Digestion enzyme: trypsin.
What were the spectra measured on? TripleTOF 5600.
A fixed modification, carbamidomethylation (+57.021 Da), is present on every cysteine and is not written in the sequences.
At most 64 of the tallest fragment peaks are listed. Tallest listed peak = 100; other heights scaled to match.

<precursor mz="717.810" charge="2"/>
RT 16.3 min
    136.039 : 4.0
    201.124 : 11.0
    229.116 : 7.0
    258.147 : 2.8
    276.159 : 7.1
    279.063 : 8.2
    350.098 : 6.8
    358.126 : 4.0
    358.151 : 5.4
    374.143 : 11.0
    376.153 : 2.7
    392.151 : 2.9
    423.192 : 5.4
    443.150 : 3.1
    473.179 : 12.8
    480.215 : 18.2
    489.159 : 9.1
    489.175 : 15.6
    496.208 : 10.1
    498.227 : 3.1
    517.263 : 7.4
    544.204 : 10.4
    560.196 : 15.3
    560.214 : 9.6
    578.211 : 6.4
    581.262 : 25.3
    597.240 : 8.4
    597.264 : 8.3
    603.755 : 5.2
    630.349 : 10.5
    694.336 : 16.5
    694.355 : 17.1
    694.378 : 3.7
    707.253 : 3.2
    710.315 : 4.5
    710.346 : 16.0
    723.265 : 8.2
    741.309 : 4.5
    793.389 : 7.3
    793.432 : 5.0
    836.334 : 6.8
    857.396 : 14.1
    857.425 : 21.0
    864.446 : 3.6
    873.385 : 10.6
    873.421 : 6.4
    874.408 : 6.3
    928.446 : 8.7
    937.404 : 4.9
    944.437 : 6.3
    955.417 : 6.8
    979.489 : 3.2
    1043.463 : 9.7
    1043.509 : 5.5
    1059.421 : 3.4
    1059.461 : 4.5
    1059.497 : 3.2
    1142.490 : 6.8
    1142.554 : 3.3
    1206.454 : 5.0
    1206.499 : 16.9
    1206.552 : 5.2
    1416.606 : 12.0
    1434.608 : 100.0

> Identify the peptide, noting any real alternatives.
#1 EVM[+31.9898]DAYLTGM[+15.9949]EK - probable

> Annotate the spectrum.
1434.608: p, 581.262: y5, 480.215: y4, 1206.499: y10, 694.336: y6, 560.196: b5-H2O, 857.396: y7, 374.143: b3-H2O, 201.124: a2, 630.349: y6-CH4SO, 1043.463: y9, 489.159: b4-H2O, 928.446: y8, 723.265: b6-H2O, 517.263: y5-CH4SO, 276.159: y2, 229.116: b2, 1142.490: y10-CH4SO, 350.098: internal-M[+31.9898]DA, 955.417: b8, 836.334: b7-H2O, 578.211: b5, 423.192: y3, 603.755: y10++, 937.404: b8-H2O, 864.446: y8-CH4SO, 392.151: b3, 258.147: y2-H2O

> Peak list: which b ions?
b2, b3, b5 and b8.

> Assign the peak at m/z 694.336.
m/z 694.336: y6, the last 6 residues (LTGMEK), charge 1+.